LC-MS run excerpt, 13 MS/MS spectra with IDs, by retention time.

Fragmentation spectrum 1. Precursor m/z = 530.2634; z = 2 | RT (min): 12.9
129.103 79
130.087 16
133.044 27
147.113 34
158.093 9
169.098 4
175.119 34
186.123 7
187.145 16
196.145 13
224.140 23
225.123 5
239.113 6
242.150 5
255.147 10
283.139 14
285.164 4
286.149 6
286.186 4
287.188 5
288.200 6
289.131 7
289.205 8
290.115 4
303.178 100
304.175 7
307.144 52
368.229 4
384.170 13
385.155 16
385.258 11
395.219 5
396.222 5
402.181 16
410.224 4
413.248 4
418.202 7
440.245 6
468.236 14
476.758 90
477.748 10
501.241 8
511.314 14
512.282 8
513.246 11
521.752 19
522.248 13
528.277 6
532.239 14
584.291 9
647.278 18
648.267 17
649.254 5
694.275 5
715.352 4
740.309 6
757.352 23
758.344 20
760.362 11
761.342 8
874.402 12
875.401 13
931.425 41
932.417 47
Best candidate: KGNIDNDQR - very strong
Modified residues: none | Chemical formula: C41H70N16O17 | Calculated mass: 1058.5105 Da
Annotated peaks: y2 303.178, y8 931.425, y1 175.119, b7 757.352, precursor-NH3 2+ 521.752, y5 647.278, b3-NH3 283.139, y4 532.239, y7 M+1 875.401, y7 874.402, y6 760.362, a4 385.258, y1-NH3 158.093, b2 186.123, y3 418.202, y2-NH3 286.149, b5 528.277, b7-NH3 740.309, b4-NH3 396.222, b2-NH3 169.098, b4 413.248

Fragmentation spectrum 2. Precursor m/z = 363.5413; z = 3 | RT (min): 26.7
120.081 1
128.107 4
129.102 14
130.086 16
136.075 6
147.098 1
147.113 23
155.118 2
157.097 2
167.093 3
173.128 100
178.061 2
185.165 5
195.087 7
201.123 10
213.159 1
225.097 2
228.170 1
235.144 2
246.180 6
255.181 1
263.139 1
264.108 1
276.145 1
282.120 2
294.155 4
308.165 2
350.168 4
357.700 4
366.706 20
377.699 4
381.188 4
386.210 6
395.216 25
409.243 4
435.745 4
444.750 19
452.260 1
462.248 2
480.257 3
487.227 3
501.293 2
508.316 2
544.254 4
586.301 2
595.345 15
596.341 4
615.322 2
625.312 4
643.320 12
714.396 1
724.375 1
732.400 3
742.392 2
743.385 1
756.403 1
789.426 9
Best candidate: SLVGHSVYVK - very strong
Modified residues: none | Chemical formula: C50H81N13O14 | Calculated mass: 1087.6026 Da
Annotated peaks: a2 173.128, y7 2+ 395.216, y1 147.113, y6 2+ 366.706, y8 2+ 444.750, y1-NH3 130.086, y5 595.345, y1-H2O 129.102, b2 201.123, y7 789.426, int GH 195.087, y2 246.180, y7-H2O 2+ 386.210, imm(Y) 136.075, int LV-CO 185.165, int VGH 294.155, int SVY 350.168, int VGHS 381.188, y6-H2O 2+ 357.700, y8-H2O 2+ 435.745, y3 409.243, y6 732.400, int GH-CO 167.093, int HSVY 487.227, int GHS 282.120, y9 2+ 501.293, int VG 157.097, y4 508.316, int HS 225.097, int VY-CO 235.144, int VY 263.139, y2-H2O 228.170, int LV 213.159, int GHS-H2O 264.108, y6-H2O 714.396

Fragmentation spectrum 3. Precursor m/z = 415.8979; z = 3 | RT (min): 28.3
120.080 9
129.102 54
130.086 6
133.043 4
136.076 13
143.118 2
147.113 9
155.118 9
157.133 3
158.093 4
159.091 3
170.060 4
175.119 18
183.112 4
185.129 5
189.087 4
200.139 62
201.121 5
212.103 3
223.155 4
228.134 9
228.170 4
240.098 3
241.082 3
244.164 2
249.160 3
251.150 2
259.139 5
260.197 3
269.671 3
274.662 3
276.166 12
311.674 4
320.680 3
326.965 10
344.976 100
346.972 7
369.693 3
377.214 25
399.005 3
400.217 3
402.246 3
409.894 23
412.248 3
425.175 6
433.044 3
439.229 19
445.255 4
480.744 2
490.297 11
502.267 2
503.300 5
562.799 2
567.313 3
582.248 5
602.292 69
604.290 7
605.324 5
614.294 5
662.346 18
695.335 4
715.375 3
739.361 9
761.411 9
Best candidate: QEVKVGDLTTR - very strong
Modified residues: none | Chemical formula: C52H92N16O19 | Calculated mass: 1244.6725 Da
Annotated peaks: y3 377.214, precursor-H2O 3+ 409.894, y6 662.346, y1 175.119, y2 276.166, y4 490.297, b7-NH3 739.361, y7 761.411, y2-NH3 259.139, y5 605.324, y8 2+ 445.255, y1-NH3 158.093, b2-NH3 241.082, b2-H2O 240.098, b5-NH3 567.313, int KVGD 400.217, b7-H2O 2+ 369.693

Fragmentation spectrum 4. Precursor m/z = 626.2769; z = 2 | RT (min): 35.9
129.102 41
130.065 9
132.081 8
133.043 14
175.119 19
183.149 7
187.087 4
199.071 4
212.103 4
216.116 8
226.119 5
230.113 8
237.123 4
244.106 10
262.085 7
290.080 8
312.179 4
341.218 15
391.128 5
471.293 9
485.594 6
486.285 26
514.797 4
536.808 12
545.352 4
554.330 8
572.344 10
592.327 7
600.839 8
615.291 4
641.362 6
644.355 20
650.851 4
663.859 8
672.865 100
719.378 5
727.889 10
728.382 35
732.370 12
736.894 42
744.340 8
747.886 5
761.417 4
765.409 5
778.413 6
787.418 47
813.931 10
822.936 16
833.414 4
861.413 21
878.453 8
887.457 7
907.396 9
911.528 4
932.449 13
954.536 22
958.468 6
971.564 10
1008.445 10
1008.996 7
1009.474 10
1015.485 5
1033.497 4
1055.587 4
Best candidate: GWTYEC[Carbamidomethyl]NPPK - strong
Modified residues: carbamidomethylation on C6 | Chemical formula: C56H78N14O17S | Calculated mass: 1250.5390 Da
Annotated peaks: y1-H2O 129.102, y3 341.218, imm(C(cam)) 133.043, b2 244.106, y8 1008.445, y7 907.396, y6 744.340, y5 615.291

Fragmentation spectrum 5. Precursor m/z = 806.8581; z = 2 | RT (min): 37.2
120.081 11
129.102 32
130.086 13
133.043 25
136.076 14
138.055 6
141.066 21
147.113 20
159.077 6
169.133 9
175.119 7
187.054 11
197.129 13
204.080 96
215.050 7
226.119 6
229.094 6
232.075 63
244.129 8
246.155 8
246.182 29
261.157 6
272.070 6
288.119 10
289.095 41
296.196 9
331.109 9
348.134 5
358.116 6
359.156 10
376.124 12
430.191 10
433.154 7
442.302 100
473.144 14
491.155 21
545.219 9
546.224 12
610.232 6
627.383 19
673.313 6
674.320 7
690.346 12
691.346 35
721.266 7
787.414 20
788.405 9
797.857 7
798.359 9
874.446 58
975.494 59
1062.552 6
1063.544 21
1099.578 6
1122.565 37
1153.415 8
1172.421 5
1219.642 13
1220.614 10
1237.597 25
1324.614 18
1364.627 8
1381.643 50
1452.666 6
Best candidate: C[Carbamidomethyl]AGSDFTSC[Carbamidomethyl]GQPVVK - very strong
Modified residues: carbamidomethylation on C1 and carbamidomethylation on C9 | Chemical formula: C66H105N19O24S2 | Calculated mass: 1611.7021 Da
Annotated peaks: y4 442.302, a2 204.080, b2 232.075, y9 975.494, y8 874.446, y13 1381.643, b3 289.095, y10 1122.565, y1-H2O 129.102, y2 246.182, a1 133.043, y11 1237.597, b5 491.155, y1 147.113, y7 787.414, y6 627.383, y12 1324.614, b5-H2O 473.144, y1-NH3 130.086, int PV 197.129, b4 376.124, imm(F) 120.081, int PV-CO 169.133, int PVV 296.196, precursor-H2O 2+ M+1 798.359, y13-NH3 1364.627, precursor-H2O 2+ 797.857, b7-H2O 721.266, int SC[Carbamidomethyl]GQ 433.154, b4-H2O 358.116, int QP 226.119, y14 1452.666, a4 348.134

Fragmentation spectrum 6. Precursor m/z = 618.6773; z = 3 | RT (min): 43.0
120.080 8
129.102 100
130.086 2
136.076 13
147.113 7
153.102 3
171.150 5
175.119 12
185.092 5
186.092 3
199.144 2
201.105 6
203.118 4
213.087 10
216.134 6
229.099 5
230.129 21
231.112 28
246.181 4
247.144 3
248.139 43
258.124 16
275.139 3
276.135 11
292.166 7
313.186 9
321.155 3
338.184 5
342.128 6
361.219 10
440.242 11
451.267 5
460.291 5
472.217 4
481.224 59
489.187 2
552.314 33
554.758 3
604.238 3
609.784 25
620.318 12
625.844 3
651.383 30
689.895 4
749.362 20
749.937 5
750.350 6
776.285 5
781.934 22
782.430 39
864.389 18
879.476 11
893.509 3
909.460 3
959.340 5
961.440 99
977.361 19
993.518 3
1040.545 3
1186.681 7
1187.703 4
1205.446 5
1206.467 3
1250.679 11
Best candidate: YKPSKPIM[Oxidation]YALSNVVK - strong
Modified residues: oxidation on M8 | Chemical formula: C86H140N20O23S | Calculated mass: 1853.0121 Da
Annotated peaks: y1-H2O 129.102, y14 2+ M+1 782.430, y14 2+ 781.934, imm(Y) 136.076, y11 1250.679, b2 292.166, y11-CH4SO 1186.681, y1 147.113, y14-CH4SO 2+ 749.937, y12 2+ 689.895, y2 246.181, b2-NH3 275.139, y8 893.509, y11 2+ 625.844, y9 1040.545, y1-NH3 130.086
Likely interfering peptide: QFPDEC[Carbamidomethyl]VSVR [z=2] - y1 175.119, b2 276.135, y3 361.219, y4 460.291, y5 620.318, y6 749.362, y7 864.389, y8 961.440

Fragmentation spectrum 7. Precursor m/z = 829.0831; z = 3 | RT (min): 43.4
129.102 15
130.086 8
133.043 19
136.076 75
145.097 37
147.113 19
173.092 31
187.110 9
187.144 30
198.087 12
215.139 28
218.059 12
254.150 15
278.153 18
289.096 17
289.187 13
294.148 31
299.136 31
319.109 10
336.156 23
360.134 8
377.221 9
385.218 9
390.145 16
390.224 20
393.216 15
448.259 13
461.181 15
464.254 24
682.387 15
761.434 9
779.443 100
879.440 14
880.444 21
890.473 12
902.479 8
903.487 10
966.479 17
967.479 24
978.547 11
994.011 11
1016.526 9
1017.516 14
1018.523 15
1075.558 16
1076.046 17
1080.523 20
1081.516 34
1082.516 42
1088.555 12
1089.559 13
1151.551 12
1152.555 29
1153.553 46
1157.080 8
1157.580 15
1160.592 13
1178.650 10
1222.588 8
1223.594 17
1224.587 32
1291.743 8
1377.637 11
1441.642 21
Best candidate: TAYYEDADHKLSLAQPPSLHTK - strong
Modified residues: none | Chemical formula: C111H169N29O36 | Calculated mass: 2484.2285 Da
Annotated peaks: y7 779.443, imm(Y) 136.076, a2 145.097, b2 173.092, b3 336.156, y7 2+ 390.224, y1 147.113, y19 2+ 1075.558, y6 682.387, y1-H2O 129.102, y20 2+ M+1 1157.580, y8-NH3 890.473, y9 978.547, y18 2+ 994.011, y11 1178.650, y7-H2O 761.434, y3 385.218, y20 2+ 1157.080, y1-NH3 130.086, y12 1291.743

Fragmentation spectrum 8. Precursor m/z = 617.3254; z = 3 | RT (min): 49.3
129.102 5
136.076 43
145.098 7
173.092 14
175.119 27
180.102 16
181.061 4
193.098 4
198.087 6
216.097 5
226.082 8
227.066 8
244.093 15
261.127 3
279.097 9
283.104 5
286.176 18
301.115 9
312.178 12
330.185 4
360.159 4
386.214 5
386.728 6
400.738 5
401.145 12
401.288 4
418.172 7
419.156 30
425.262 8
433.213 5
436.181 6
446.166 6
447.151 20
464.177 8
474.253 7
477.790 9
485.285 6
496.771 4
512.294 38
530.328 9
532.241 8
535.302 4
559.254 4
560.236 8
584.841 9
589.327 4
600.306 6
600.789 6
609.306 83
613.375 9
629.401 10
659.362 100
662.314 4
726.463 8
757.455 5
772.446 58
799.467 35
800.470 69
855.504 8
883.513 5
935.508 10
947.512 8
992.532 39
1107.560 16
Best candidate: GKEFEAVSSGTQVEIIR - strong
Modified residues: none | Chemical formula: C80H132N22O28 | Calculated mass: 1848.9581 Da
Annotated peaks: y1 175.119, y5 629.401, y4 530.328, y6 757.455, y3 401.288, b6 662.314
Likely interfering peptide: TALM[Oxidation]PIVESVR [z=2] - b2 173.092, b3 286.176, b4 433.213, y5 589.327, y7 799.467

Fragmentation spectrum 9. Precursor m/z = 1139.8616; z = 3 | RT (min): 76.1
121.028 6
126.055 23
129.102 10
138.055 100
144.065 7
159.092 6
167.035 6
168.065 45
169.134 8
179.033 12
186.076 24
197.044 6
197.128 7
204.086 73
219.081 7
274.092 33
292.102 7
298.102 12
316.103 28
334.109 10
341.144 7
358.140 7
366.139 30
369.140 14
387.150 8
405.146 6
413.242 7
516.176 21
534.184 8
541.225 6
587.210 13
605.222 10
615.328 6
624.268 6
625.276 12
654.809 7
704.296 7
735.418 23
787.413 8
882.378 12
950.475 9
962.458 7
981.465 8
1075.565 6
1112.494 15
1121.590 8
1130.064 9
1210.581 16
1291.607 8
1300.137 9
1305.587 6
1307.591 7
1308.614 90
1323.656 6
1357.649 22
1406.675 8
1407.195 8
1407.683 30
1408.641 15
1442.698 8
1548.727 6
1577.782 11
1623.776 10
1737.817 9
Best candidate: EADAM[Oxidation]AVDGGQVYTAGKC[Carbamidomethyl]GLVPVMVEQYDEAK - strong
Modified residues: oxidation on M5 and carbamidomethylation on C18 | Chemical formula: C145H229N37O52S3 | Calculated mass: 3416.5574 Da
Annotated peaks: y11 1308.614, y12 1407.683, y25 2+ 1357.649, b5-H2O 516.176, y9 1112.494, b4-H2O 369.140, b6-H2O 587.210, y7 882.378, y5 625.276, b3-H2O 298.102, y14 1577.782, y1-H2O 129.102, int DAM[Oxidation] 334.109, b6 605.222, y24 2+ 1300.137, y15 1737.817, y8 981.465, b5 534.184, y11-NH3 1291.607, y26 2+ 1407.195, y27 2+ 1442.698, b4 387.150, b7 704.296, y11 2+ 654.809, int ADAM[Oxidation] 405.146, b6-CH4SO 541.225

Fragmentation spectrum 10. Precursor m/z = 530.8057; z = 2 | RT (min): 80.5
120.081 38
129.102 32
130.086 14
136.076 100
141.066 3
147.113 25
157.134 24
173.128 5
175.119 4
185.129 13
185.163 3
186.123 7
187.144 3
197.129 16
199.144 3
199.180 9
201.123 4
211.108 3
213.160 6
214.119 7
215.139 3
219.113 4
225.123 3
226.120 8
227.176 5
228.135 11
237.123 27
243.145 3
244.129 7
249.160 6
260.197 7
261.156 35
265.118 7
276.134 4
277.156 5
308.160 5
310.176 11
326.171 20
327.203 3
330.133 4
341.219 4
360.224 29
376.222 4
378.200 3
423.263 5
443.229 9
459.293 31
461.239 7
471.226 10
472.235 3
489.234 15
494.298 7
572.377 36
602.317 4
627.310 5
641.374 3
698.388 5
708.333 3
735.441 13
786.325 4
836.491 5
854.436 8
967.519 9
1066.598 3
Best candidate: [Gln->pyro-Glu]-QITYLVVNK - very strong
Modified residues: cyclisation to pyroglutamate on the N-terminus | Chemical formula: C50H81N11O14 | Calculated mass: 1059.5964 Da
Annotated peaks: imm(Y) 136.076, y5 572.377, y2 261.156, y1-H2O 129.102, y4 459.293, y3 360.224, int TY-CO 237.123, y1 147.113, b3 326.171, a2 197.129, b4 489.234, y1-NH3 130.086, y6 735.441, b4-H2O 471.226, int TY 265.118, y2-NH3 244.129, int VN-CO 186.123, a4 461.239, int VN 214.119, int YL-CO 249.160, int LV 213.160, int YL 277.156, b3-H2O 308.160, y7 836.491, int YLV 376.222, b5 602.317, int ITY 378.200, b2 225.123, int LV-CO 185.163, y2-H2O 243.145, int IT 215.139, int IT-CO 187.144, int VV 199.144

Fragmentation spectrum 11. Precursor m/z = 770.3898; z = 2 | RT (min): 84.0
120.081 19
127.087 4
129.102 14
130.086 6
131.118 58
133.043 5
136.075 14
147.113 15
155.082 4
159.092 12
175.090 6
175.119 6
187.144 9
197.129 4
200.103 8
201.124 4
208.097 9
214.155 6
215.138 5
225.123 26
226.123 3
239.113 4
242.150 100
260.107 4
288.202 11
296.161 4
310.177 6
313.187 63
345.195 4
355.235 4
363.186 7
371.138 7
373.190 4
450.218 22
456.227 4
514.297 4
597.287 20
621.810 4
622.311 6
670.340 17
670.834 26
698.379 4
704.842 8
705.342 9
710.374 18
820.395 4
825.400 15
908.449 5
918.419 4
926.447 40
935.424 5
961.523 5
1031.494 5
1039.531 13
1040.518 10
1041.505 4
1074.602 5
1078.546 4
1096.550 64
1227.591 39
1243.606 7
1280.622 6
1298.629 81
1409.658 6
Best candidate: LQAMGLTDLFSSEK - very strong
Modified residues: none | Chemical formula: C67H110N16O23S | Calculated mass: 1538.7650 Da
Annotated peaks: b2 242.150, y12 1298.629, y10 1096.550, b3 313.187, y8 926.447, y11 1227.591, b2-NH3 225.123, y4 450.218, y5 597.287, imm(F) 120.081, y6 710.374, y1 147.113, y7 825.400, y1-H2O 129.102, y9 1039.531, int LT-CO 187.144, y13-H2O 2+ M+1 705.342, int QA 200.103, y13-H2O 2+ 704.842, y3 363.186, y1-NH3 130.086, y13-NH3 1409.658, a2 214.155, y12-H2O 1280.622, int LT 215.138, int LT-H2O 197.129, y10-H2O 1078.546, int AMGL 373.190, b3-NH3 296.161, int AMG 260.107

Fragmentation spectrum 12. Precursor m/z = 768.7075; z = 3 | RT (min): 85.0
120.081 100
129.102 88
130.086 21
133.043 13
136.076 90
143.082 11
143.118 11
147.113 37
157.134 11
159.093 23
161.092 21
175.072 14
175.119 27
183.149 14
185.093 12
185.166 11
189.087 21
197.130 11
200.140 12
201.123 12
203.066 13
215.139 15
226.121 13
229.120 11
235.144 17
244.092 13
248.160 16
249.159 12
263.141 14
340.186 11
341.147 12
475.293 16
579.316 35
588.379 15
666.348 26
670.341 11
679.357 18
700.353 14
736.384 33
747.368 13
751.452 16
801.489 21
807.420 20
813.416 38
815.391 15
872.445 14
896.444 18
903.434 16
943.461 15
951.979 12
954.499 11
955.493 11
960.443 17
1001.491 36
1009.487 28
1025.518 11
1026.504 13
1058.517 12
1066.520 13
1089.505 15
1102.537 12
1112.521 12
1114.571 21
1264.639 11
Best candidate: TSLEGRIDELTEM[Oxidation]FSPYATK - very strong
Modified residues: oxidation on M13 | Chemical formula: C100H158N24O36S | Calculated mass: 2303.0991 Da
Annotated peaks: imm(F) 120.081, imm(Y) 136.076, y1-H2O 129.102, y7 813.416, y1 147.113, b9 1001.491, y5 579.316, y6 666.348, y1-NH3 130.086, a2 161.092, b10 1114.571, b2 189.087, y8 960.443, y2 248.160, int LT 215.139, y9 1089.505, b8 872.445, int SL 201.123, y18 2+ 1058.517, int SP 185.093, int LT-H2O 197.130, int ID 229.120

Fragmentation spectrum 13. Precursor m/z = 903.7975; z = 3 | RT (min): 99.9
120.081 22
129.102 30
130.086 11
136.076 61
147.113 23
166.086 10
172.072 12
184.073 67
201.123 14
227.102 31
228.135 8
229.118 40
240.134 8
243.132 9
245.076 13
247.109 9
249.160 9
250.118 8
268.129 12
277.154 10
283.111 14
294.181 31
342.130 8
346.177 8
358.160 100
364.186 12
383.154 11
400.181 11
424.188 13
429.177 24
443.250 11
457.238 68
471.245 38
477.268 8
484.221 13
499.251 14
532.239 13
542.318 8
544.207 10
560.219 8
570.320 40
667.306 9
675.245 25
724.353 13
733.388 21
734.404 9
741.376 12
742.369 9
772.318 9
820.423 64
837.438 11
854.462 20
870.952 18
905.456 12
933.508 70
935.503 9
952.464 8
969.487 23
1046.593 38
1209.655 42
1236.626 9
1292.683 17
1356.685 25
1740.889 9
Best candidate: IDELVGNLDPSTVM[Oxidation]YLISYIYFK - very strong
Modified residues: oxidation on M14 | Chemical formula: C127H193N25O38S | Calculated mass: 2708.3659 Da
Annotated peaks: b3 358.160, y7 933.508, y6 820.423, imm(Y) 136.076, y9 1209.655, b2 229.118, y8 1046.593, b4 471.245, y2 294.181, y1-H2O 129.102, y10 1356.685, y1 147.113, b9 969.487, imm(F) 120.081, y5 733.388, b8 854.462, y14 2+ 870.952, y10-CH4SO 1292.683, a2 201.123, int DE 245.076, b7-NH3 724.353, int M[Oxidation]YL 424.188, int GN 172.072, b7 741.376, int ISY 364.186, a4 443.250, y1-NH3 130.086, int GNLD 400.181, b8-NH3 837.438, y2-NH3 277.154, int EL 243.132, y14 1740.889, int VM[Oxidation] 247.109, int NL 228.135, int YLIS 477.268, int ISY-H2O 346.177, b9-NH3 952.464

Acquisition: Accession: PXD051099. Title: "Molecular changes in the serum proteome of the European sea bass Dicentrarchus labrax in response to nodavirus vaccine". The sample was taken from Dicentrarchus labrax. Sample details: material: blood serum. The proteins had been digested by trypsin. Data acquired on Orbitrap Exploris 480.